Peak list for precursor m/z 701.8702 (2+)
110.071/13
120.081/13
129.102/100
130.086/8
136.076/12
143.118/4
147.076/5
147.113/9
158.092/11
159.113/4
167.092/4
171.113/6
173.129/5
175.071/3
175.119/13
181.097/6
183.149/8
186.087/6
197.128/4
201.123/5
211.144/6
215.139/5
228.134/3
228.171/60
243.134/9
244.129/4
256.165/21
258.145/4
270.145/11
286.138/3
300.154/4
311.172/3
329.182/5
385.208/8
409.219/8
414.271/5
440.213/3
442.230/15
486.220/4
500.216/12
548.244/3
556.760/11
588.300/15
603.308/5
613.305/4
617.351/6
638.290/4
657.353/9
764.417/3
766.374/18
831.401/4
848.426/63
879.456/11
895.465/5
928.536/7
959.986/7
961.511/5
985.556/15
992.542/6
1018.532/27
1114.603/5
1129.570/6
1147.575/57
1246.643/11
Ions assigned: {"Imm-F": 120.081, "a1+": 129.102, "GL-CO internal": 143.118, "y1-NH3+": 158.092, "GL internal": 171.113, "y1+": 175.119, "LP-CO internal": 183.149, "LP internal": 211.144, "IN internal": 228.134, "a2+": 228.171, "b2+": 256.165, "VEG internal": 286.138, "EGL internal": 300.154, "b3+": 385.208, "y3+": 409.219, "PIND internal": 440.213, "b4+": 442.230, "y5+": 638.290, "y7-NH3+": 831.401, "y7+": 848.426, "y8+": 961.511, "y9+": 1018.532, "y10-H2O+": 1129.570, "y10+": 1147.575, "y11+": 1246.643}
Top hit: (+57.02)-VVEGLPINDFSR (prob. 0.80)

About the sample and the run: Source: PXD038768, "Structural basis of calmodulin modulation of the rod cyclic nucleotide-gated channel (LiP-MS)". Species: Bos taurus. Sample conditions: material: rod outer segment membranes. The proteins were cleaved with trypsin. Run on Orbitrap Exploris 480, fragmented with HCD.